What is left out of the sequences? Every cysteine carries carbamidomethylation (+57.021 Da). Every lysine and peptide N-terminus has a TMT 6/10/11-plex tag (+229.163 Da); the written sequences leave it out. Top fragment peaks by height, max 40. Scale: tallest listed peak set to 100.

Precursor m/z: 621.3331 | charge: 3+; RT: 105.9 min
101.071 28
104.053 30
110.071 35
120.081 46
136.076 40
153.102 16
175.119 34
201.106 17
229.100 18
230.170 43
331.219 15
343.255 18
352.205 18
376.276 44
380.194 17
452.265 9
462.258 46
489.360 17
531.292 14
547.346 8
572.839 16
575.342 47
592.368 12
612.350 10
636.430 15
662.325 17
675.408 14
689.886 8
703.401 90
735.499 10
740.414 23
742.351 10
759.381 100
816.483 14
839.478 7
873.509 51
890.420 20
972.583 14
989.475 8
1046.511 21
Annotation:
| m/z | ion |
|---|---|
| 175.119 | y1 |
| 531.292 | y4 |
| 662.325 | y5 |
| 759.381 | y6 |
| 380.194 | y6++ |
| 890.420 | y7 |
| 1046.511 | y9 |
| 331.219 | b1 |
| 462.258 | b2 |
| 575.342 | b3 |
| 703.401 | b4 |
| 816.483 | b5 |
| 873.509 | b6 |
| 972.583 | b7 |
| 742.351 | y6-NH3 |
| 547.346 | a3 |
| 675.408 | a4 |
| 201.106 | MP-CO internal |
| 229.100 | MP internal |
| 101.071 | Imm-Q |
| 104.053 | Imm-M |
| 230.170 | tag ion |
Ranked matches:
- TMLQIGVMPMLNER: almost certain
Elemental formula: C77[13C]4H141N20[15N]O22S3
Theoretical neutral mass: 1860.9827 Da
Intensity explained: 66%
Protein match: Phospholipid transfer protein (PLTP, A0A8C0NM73)
Species: Canis lupus
Observed mass: 1860.977 Da

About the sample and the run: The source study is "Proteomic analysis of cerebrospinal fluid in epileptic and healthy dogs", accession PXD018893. Organism: Canis lupus familiaris. CSF proteins (35 µg) reduced, alkylated, acetone-precipitated, trypsin-digested, TMT sixplex labelled with pooled internal standard; nanoLC on 50 cm PepMap C18, 120 min gradient, Q Exactive Plus positive mode DDA Top8 with HCD. Sample details: material: cerebrospinal fluid. Protease: trypsin. Mass spectrometer used: Q Exactive Plus.